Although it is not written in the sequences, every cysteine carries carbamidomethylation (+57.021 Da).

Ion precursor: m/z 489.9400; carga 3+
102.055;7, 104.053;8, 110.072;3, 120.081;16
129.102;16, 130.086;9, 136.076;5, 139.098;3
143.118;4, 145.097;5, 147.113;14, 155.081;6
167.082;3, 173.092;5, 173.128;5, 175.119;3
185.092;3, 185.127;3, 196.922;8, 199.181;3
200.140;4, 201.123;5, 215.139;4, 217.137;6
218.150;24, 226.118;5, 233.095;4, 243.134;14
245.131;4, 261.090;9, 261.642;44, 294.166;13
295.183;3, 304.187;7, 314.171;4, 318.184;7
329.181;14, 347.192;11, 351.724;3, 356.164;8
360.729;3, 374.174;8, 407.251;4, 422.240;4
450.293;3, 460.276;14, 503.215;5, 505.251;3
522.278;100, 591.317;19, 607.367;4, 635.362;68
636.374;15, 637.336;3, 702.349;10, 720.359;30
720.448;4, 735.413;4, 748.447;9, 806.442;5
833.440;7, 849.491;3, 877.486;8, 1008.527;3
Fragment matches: 147.113: y1; 218.150: y2; 347.192: y3; 460.276: y4; 591.317: y5; 720.359: y6; 833.440: y7; 294.166: b2; 407.251: b3; 522.278: b4; 261.642: b4^2; 635.362: b5; 318.184: b5^2; 748.447: b6; 877.486: b7; 1008.527: b8; 129.102: y1-H2O; 130.086: y1-NH3; 200.140: y2-H2O; 201.123: y2-NH3; 329.181: y3-H2O; 702.349: y6-H2O; 505.251: b4-NH3; 607.367: a5; 720.448: a6; 849.491: a7; 215.139: int. IE-CO; 217.137: int. ML-CO; 233.095: int. EM-CO; 243.134: int. IE; 245.131: int. ML; 261.090: int. EM; 314.171: int. LEA; 356.164: int. IEM-H2O; 374.174: int. IEM; 503.215: int. EMLE; 102.055: Imm-E; 104.053: Imm-M; 110.072: Imm-H
Call: RHLDLIEMLEAK
Conf.: highly likely, 90%
Modifications: none | Elemental formula: C64H110N18O19S | Theoretical neutral mass: 1466.7915 Da | Error: +4.5 ppm | Matched intensity: 81% | Bond coverage: 10 of 11 | Taxon: Homo sapiens | Precursor neutral mass: 1466.798 Da | Order not shown by the fragments: R1-H2

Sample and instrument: Species of origin: Homo sapiens. The sample: strain: HEK293; material: cells; extract: total proteome; method: SILAC labelling; fraction: 09. Digestion was done with trypsin. Fragmentation was carried out by HCD.